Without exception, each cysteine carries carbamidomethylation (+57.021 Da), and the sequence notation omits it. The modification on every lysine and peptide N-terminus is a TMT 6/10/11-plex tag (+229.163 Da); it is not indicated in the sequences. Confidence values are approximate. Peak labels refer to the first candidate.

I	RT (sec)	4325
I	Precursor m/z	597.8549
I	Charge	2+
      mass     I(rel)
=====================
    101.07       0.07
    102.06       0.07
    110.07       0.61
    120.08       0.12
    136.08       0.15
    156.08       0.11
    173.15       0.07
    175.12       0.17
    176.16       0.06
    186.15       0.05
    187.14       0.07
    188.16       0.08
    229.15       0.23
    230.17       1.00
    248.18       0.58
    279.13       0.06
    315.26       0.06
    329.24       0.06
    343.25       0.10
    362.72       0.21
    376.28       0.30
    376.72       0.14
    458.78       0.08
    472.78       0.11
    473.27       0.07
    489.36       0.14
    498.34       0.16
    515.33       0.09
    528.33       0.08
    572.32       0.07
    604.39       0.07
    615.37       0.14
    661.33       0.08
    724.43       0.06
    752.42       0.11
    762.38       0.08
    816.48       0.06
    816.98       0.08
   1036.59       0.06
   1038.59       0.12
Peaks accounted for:
ion	m/z
Imm-Q	101.07
Imm-H	110.07
y2	229.15
cleaved tag	230.17
a1	315.26
b1	343.25
b5++	376.72
b3	528.33
b4	615.37
a5	724.43
b5	752.42
Possible identities:
1) LGQSHITPL	98%
Molecular formula: C51[13C]4H92N13[15N]O15; Error: -1.6 ppm; Matched intensity: 43%; From protein: Desmocollin 2 (DSC2, F6UVP2)

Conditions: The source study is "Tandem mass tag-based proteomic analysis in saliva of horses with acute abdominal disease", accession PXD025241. The sample under study is from Equus caballus. Sample details: material: saliva; mixed conditions: acute abdominal disease and healthy horses with pooled internal standard. The enzyme used for digestion was trypsin. Which instrument? Q Exactive Plus.